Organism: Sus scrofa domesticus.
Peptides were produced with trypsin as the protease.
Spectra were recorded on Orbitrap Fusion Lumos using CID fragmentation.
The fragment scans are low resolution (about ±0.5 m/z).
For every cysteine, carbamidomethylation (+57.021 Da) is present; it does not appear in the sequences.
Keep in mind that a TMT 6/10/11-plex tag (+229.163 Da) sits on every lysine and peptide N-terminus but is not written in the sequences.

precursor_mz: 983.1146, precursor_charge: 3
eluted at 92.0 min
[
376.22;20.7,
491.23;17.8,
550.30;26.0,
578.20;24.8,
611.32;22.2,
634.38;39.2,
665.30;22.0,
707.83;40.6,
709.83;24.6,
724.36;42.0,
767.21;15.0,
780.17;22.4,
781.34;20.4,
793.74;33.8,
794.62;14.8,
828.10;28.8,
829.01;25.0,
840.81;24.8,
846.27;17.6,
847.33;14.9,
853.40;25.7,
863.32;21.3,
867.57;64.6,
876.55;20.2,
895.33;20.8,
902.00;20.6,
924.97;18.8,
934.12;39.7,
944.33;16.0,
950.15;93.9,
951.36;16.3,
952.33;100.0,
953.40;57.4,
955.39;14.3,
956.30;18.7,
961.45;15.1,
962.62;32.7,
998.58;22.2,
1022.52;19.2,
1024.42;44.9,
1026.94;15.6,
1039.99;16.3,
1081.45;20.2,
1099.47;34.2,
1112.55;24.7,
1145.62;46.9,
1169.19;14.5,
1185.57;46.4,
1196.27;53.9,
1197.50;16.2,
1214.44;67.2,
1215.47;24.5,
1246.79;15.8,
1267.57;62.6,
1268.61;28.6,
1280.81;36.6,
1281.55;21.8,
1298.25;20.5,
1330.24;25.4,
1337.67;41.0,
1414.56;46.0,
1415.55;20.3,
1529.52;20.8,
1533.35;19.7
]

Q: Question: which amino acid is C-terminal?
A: Lysine, K.

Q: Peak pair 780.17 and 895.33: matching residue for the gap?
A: Delta = 115.16; match: aspartate (D) (residue mass 115.03).

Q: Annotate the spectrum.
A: y1 +K (376.22); y2 +D (491.23); y3 +S (578.20); y4 +S (665.30); y5 +D (780.17); y6 +D (895.33); y7 +G (952.33); y8 +F (1099.47); y8++ (550.30); y9 +D (1214.44); y11++ +GF (709.83); y12++ +D (767.21); y13++ +F (840.81); y14++ +A (876.55); y15++ +D (934.12); y16++ +G (962.62); y20++ (1112.55); y21++ +L (1169.19); b3 +AYF (611.32); b4 +L (724.36); b8 (1024.42); b9 +G (1081.45); b11 +DA (1267.57); b11++ (634.38); b12 +F (1414.56); b12++ (707.83); b13 +D (1529.52); b14++ +G (793.74); b15++ +F (867.57); b17++ +DF (998.58); b18++ +G (1026.94); b21++ +DDS (1185.57); b16++ or y15-H2O++ (924.97); y9 iso1 (1215.47); b11 iso1 (1268.61); b12 iso1 (1415.55)

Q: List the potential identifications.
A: AYFLGGDAGDAFDGFDFGDDSSDK (99%)

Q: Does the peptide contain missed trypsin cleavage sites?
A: The peptide contains none.

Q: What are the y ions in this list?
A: y1, y2, y3, y4, y5, y6, y7, y8, y9, y11, y12, y13, y14, y15, y16, y20 and y21.

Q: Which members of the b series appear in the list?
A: b3, b4, b8, b9, b11, b12, b13, b14, b15, b17, b18 and b21.

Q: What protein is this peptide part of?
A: Fibrinogen gamma chain (FGG, A0A8D1JIK3), residues 306 to 329; it is shared, with other genes numbering 1.